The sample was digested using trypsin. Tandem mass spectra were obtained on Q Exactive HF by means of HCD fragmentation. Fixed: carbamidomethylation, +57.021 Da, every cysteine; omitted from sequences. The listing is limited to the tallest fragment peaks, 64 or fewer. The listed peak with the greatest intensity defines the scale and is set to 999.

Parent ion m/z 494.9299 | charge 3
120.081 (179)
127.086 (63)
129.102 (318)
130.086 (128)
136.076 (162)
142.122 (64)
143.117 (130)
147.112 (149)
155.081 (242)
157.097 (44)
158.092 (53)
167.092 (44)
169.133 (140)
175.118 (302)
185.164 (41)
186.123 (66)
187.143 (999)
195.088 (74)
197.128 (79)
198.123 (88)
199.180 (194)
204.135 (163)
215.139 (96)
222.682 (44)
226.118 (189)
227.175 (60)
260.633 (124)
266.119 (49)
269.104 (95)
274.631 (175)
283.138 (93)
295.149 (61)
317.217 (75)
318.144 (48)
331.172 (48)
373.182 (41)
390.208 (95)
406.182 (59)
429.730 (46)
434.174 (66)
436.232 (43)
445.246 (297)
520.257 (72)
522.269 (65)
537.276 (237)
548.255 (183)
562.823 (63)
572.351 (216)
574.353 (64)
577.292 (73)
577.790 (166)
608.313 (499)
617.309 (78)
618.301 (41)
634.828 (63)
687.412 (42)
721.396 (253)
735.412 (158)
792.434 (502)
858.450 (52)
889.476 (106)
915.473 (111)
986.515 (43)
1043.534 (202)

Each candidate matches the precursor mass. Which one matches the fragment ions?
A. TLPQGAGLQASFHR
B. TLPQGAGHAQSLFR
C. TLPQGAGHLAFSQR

C fits best. Series b and y, matched ions: 10 for A, 10 for B and 13 for C.

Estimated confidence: 0.99
Annotation: y1+ = 175.118 | y3+ = 390.208 | y4+ = 537.276 | y5+ = 608.313 | y6+ = 721.396 | y7+ = 858.450 | y7++ = 429.730 | y8+ = 915.473 | y9+ = 986.515 | y10+ = 1043.534 | y10++ = 522.269 | y12++ = 634.828 | b2+ = 215.139 | y1-NH3+ = 158.092 | y3-NH3+ = 373.182 | y4-NH3+ = 520.257 | y11-H2O++ = 577.292 | y11-NH3++ = 577.790 | b2-H2O+ = 197.128 | a2+ = 187.143 | internal GH-CO = 167.092 | internal GH = 195.088 | internal PQ-CO = 198.123 | internal PQ = 226.118 | internal PQG = 283.138 | internal PQGAGH = 548.255 | imm(F) = 120.081